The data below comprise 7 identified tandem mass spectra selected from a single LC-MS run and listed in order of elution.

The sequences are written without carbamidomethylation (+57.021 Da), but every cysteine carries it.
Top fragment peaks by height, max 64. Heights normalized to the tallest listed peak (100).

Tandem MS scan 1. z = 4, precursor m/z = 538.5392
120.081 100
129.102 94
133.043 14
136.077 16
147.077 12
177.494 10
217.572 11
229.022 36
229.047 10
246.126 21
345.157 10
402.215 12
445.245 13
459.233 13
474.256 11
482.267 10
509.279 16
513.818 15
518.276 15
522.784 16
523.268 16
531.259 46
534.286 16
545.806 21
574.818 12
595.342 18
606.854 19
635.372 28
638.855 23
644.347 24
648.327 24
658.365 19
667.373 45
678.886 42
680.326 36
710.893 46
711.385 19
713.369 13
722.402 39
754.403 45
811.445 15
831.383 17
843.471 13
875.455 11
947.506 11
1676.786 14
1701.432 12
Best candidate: KCIELSSGSVKLM(ox)RERNK
Probability: 90%
Modified residues: oxidation on M13; Calculated mass: 2150.1300 Da; Bonds covered: 8 of 17; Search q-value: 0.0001; Protein match: Sodium/potassium-transporting ATPase subunit alpha-3 (ATP1A3, P13637)
Fragment assignments:
y1-H2O	129.10
Imm-C(cam)	133.04
b3	402.22
y11^3+	445.25
y12^3+	474.26
b4	531.26
parent-NH3^4+	534.29
y8^2+	545.81
y9^2+	595.34
y11-CH4SO^2+	635.37
y10^2+	638.86
b5	644.35
y11-H2O^2+	658.37
y11^2+	667.37
y12-CH4SO^2+	678.89
y12^2+	710.89
b6-H2O	713.37
y13-CH4SO^2+	722.40
y13^2+	754.40
y15^2+	875.46

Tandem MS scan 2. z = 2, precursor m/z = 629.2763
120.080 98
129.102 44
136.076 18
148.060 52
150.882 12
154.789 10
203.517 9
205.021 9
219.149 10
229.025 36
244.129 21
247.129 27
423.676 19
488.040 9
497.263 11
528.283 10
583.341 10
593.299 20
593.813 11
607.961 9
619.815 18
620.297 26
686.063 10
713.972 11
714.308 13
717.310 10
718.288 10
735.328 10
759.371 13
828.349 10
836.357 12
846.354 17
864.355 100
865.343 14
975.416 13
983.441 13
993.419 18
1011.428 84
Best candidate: KEDSSSTEFVE
Probability: 90%
Modified residues: none; Calculated mass: 1256.5408 Da; Bonds covered: 4 of 10; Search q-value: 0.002; Protein match: Sorting nexin-2 (SNX2, O60749)
Fragment assignments:
Imm-F	120.08
y1	148.06
y2	247.13
b8-H2O^2+	423.68
b7-H2O	717.31
b7-NH3	718.29
b7	735.33
b8-H2O	846.35
b8	864.36
b9-H2O	993.42
b9	1011.43

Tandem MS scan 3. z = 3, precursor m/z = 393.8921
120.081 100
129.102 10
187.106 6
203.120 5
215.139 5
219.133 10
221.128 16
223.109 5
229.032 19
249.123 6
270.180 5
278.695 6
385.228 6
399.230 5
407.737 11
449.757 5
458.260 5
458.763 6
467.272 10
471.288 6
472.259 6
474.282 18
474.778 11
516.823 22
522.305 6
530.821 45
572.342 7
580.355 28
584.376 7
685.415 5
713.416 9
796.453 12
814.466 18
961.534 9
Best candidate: KKDVLETFTV
Probability: 99%
Modified residues: none; Calculated mass: 1178.6547 Da; Bonds covered: 6 of 9; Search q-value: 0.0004; Protein match: CD9 antigen (CD9, P21926)
Fragment assignments:
Imm-F	120.08
b2^2+	129.10
y2	219.13
internal TF-CO	221.13
internal TF	249.12
b7^2+	407.74
b4	471.29
b5	584.38
b6	713.42
b7-H2O	796.45
b7	814.47
b8	961.53

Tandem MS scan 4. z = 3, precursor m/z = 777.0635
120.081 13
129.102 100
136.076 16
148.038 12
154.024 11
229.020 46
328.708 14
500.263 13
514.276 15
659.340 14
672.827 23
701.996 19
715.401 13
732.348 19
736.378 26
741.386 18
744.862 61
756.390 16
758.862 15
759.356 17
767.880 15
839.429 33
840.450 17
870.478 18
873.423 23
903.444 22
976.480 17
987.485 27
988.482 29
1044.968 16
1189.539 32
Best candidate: KQISNLQQSISDAEQRGENAL
Probability: 90%
Modified residues: none; Calculated mass: 2328.1670 Da; Bonds covered: 5 of 20; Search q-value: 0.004; Protein match: Keratin, type II cytoskeletal 1 (KRT1, P04264)
Fragment assignments:
b9^2+	514.28
y6	659.34
y14^2+	759.36
y9	987.49
y9 13C	988.48
y11	1189.54

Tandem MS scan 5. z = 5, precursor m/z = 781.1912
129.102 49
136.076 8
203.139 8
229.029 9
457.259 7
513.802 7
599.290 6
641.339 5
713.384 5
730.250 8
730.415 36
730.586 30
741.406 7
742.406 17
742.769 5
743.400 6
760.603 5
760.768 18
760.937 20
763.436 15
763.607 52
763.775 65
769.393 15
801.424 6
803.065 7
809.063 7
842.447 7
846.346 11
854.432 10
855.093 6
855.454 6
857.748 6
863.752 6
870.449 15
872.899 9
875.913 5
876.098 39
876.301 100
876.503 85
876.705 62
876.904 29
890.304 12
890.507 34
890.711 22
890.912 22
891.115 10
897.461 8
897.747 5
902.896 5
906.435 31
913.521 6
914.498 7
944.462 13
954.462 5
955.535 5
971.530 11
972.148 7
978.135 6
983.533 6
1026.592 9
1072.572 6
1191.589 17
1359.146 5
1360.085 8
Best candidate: KKDNVAGVTLPVFEHYHEGTDSYELTGLARGGEQLA
Probability: 90%
Modified residues: none; Calculated mass: 3900.9282 Da; Bonds covered: 11 of 35; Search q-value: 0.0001; Protein match: V-type proton ATPase subunit D (ATP6V1D, Q9Y5K8)
Fragment assignments:
b2^2+	129.10
Imm-Y	136.08
y2	203.14
b9^2+	457.26
b10^2+	513.80
b7	713.38
b14-NH3^2+	741.41
y8	801.42
b22^3+	809.06
b24^3+	906.44
b9	913.52
y9	914.50
y10	971.53
b10	1026.59
y11	1072.57
b24^2+	1359.15

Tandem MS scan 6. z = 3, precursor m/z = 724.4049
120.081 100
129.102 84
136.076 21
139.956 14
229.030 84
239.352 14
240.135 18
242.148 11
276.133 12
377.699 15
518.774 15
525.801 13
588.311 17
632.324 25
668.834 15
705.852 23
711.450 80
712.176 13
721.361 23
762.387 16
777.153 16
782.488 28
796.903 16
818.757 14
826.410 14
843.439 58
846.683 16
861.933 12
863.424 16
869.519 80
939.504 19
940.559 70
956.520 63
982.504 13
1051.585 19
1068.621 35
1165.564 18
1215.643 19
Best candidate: KFTPNPSAIFQASAPRILNV
Probability: 90%
Modified residues: none; Calculated mass: 2170.1899 Da; Bonds covered: 8 of 19; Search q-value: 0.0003; Protein match: MAP6 domain-containing protein 1 (MAP6D1, Q9H9H5)
Fragment assignments:
Imm-F	120.08
internal FQ	276.13
b7-H2O^2+	377.70
y10-H2O^2+	525.80
b5	588.31
y6	711.45
y7	782.49
b8-NH3	826.41
b8	843.44
y8	869.52
b9-NH3	939.50
y9	940.56
b9	956.52
y10-NH3	1051.59
y10	1068.62

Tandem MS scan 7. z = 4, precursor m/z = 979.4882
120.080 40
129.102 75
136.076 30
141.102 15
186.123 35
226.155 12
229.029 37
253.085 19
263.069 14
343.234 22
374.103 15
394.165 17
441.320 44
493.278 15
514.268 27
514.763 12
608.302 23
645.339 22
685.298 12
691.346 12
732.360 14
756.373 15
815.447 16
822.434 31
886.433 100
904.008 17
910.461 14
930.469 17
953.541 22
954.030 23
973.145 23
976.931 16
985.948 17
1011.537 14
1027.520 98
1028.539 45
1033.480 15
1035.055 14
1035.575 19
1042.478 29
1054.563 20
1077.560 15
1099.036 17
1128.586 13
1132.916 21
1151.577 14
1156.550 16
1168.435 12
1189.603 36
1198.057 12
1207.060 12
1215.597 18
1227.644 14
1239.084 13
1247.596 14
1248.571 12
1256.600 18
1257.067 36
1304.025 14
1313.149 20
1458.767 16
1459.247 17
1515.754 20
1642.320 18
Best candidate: KKAIPPGCGDEVEEEDESILDTVIKYLPGPLQDM(ox)L
Probability: 90%
Modified residues: oxidation on M34; Calculated mass: 3913.9217 Da; Bonds covered: 13 of 34; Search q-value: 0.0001; Protein match: Complexin-1 (CPLX1, O14810)
Fragment assignments:
b2^2+	129.10
Imm-Y	136.08
y3	394.17
b4	441.32
internal PGPLQ	493.28
internal PGPLQD	608.30
b13^2+	691.35
y6	732.36
y8-CH4SO	822.43
y8	886.43
b18-H2O^2+	976.93
b18^2+	985.95
b19-H2O^2+	1033.48
b19^2+	1042.48
b20^2+	1099.04
b21^2+	1156.55
b22-H2O^2+	1198.06
b22^2+	1207.06
b23-H2O^2+	1247.60
b23^2+	1256.60
b24^2+	1313.15

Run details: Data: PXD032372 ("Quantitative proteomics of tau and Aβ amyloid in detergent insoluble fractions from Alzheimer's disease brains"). Taxonomy: Homo sapiens. Conditions of this sample: material: frontal cortex; clinical group: Alzheimer's disease. Protein cleavage by Lys-N. Spectra were acquired by HCD fragmentation; the instrument was Orbitrap Eclipse.